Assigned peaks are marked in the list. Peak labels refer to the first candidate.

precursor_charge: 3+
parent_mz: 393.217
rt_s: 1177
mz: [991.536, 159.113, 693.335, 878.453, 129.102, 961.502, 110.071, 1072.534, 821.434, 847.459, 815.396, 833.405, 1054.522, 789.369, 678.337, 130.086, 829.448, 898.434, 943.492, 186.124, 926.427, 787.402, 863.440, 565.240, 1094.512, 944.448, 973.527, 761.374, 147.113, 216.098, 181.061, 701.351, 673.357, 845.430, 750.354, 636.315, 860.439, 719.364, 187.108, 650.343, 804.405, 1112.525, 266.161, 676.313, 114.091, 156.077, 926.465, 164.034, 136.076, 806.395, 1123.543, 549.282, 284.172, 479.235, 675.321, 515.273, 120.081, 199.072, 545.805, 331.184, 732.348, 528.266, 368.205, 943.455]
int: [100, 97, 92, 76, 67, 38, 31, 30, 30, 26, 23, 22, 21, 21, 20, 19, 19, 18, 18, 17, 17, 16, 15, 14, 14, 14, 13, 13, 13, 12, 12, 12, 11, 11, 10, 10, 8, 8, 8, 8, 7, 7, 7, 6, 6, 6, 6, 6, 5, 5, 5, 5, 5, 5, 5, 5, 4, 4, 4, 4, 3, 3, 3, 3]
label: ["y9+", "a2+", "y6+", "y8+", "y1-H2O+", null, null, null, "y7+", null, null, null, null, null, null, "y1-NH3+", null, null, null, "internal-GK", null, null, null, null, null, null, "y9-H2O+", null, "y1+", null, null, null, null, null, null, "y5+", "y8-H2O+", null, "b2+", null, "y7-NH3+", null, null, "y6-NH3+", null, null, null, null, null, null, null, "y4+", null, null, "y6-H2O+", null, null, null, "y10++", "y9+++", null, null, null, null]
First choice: SVLGKGSMRDK (high)
Modified residues: none
Calculated mass: 1176.6285 Da
Intensity explained: 51%
Bond coverage: 8 of 10
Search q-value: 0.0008
Taxon: Homo sapiens
Measured neutral mass: 1176.629 Da
Residues the ladder does not order: M8-D10

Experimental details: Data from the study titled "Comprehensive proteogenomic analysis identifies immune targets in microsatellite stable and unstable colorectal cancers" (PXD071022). The sample under study is from Homo sapiens. Recorded for this sample: material: primary tumor tissue (colon); clinical group: colorectal adenocarcinoma; extract: HLA class I peptides (W6/32 immunoprecipitation). Was there a digestion step? No, the peptides were measured without protease treatment. Spectrometer: Orbitrap Ascend.